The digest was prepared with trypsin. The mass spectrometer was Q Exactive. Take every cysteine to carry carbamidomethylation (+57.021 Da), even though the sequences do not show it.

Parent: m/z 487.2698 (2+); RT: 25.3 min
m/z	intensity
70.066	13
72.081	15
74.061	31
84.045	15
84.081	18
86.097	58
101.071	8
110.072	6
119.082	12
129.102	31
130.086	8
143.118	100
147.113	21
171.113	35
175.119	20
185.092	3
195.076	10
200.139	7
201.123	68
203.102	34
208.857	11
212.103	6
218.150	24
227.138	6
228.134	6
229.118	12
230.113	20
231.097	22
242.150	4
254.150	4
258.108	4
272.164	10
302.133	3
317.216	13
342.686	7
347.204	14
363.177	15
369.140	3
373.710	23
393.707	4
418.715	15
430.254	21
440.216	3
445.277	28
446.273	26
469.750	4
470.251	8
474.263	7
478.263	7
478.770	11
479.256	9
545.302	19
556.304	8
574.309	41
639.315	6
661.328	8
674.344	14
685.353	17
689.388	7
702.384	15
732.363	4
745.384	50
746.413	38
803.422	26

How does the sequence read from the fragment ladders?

The precursor ion at m/z 487.2698 carries charge 2+, so its neutral mass is 972.525 Da.

The y series is read from the C-terminus and starts from water plus a proton (19.018):
y1 147.113: +128.095 = K
y2 218.150: +71.037 = A
y3 317.216: +99.066 = V
y? 445.277: +128.061 = a gap (could be Q, or A + G, in either order)
y? 574.309: +129.032 = E
y? 702.384: +128.075 = Q
y? 803.422: +101.038 = T
From the final y ion to the full peptide (MH+): 170.11 = a gap (could be A + V, or G + L/I, in either order)

b series (read from the N-terminus; start 1.007, a proton):
b2 171.113: +170.106 = a gap (could be A + V, or G + L/I, in either order)
b3 272.164: +101.051 = T

Reading, N- to C-terminus: [gap 170.106]TQE[gap 128.061]VAK (unresolved stretches are given as masses).

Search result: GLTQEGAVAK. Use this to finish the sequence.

170.106 = GL (calculated 170.106)
128.061 = GA (calculated 128.059)
Its calculated mass is 972.524 Da, and the precursor gives 972.525.

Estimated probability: 99%
Annotated peaks: a2 143.118 | y2-NH3 201.123 | imm L/I 86.097 | y6 574.309 | b2 171.113 | y1-H2O 129.102 | imm T 74.061 | y5 445.277 | y8 803.422 | y2 218.150 | y1 147.113 | internal TQ 230.113 | imm K-NH3 84.081 | y7-NH3 685.353 | y7 702.384 | imm V 72.081 | imm E-H2O 84.045 | y3 317.216 | b3 272.164 | imm Q 101.071 | y1-NH3 130.086 | y6-H2O 556.304 | y7-H2O²⁺ 342.686 | y2-H2O 200.139 | parent-H2O²⁺ 478.263 | internal TQ-H2O 212.103 | internal GAV 228.134 | b7-H2O 639.315 | b3-H2O 254.150 | internal QE 258.108 | y8-NH3²⁺ 393.707 | internal AVA 242.150
Probably co-isolated: TEAEAEIGR, 2+, precursor 488.24. Ions: y1 175.119 | b2 231.097 | b3 302.133 | y4 474.263 | y5 545.302 | y6 674.344 | y7 745.384